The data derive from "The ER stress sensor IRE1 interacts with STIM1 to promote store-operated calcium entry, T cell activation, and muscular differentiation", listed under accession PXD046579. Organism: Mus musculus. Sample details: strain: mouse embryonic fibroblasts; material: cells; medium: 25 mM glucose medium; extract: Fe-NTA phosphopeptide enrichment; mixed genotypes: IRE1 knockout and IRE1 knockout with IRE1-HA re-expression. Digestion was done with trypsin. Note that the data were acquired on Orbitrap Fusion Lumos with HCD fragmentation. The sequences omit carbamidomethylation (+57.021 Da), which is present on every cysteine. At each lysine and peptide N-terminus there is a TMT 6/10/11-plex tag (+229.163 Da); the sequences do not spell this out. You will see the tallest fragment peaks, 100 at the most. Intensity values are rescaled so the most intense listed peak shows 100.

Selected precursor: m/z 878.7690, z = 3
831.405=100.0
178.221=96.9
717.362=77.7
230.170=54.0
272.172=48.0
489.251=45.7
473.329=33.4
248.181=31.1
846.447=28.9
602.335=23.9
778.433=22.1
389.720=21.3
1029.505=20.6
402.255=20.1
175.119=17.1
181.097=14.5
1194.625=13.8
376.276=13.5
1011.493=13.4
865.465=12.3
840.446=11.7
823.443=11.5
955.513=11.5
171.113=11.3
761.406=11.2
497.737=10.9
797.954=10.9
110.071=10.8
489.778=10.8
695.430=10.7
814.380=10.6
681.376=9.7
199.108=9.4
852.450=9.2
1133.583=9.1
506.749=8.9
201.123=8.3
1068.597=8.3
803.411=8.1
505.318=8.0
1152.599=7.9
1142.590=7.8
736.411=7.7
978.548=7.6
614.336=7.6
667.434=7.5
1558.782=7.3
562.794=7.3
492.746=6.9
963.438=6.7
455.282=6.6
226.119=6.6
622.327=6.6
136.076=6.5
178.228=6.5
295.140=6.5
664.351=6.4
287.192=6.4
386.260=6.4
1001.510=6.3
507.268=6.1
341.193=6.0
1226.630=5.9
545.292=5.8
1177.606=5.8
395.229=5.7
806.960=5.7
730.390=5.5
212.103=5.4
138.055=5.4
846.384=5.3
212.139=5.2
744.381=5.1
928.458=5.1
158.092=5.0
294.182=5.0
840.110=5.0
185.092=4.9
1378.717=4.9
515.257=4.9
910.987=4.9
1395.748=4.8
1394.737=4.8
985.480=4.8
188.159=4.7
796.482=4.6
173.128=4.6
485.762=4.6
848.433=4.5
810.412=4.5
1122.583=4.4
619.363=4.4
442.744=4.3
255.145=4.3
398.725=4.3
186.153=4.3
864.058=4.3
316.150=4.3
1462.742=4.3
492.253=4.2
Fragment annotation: y1 +R at 175.119, y2 +P at 272.172, y8 at 963.438, y14++ at 803.411, b1 +G at 287.192, b3 +SD at 489.251, b4 +I at 602.335, b5 +D at 717.362, b6 +N at 831.405, b7 +P at 928.458, b8 +T at 1029.505, b9 +L at 1142.590, b13 at 1558.782, y1-NH3 at 158.092, y2-NH3 at 255.145, y3-H3PO4 at 341.193, y6-H3PO4 at 681.376, y7-H3PO4 at 778.433, y7-H3PO4++ at 389.720, y8-H3PO4 at 865.465, y9-H3PO4 at 978.548, y9-H3PO4++ at 489.778, y11-H3PO4 at 1194.625, y13-H3PO4 at 1394.737, b6-NH3 at 814.380, b8-H2O at 1011.493, a8 at 1001.510, internal PT-CO at 171.113, internal TV-CO at 173.128, internal PT-H2O at 181.097, internal SP at 185.092, internal PT at 199.108, internal TV at 201.123, internal NP at 212.103, internal SDI at 316.150, internal ISPP at 395.229, cleaved tag at 230.170, y13-H3PO4 iso1 at 1395.748
Candidate sequences:
1) GSDIDNPTLTVTDISPPSRS[Phospho]PR | high, 95%
Mods: phosphorylation on S20 | Monoisotopic mass: 2633.2901 Da | Bond coverage: 12 of 21 | From protein: Mitogen-activated protein kinase kinase kinase 2 (Map3k2, Q61083) | Position in protein: 330-351 | Order taken from the database: S2-D3, T10-D13, S15-S20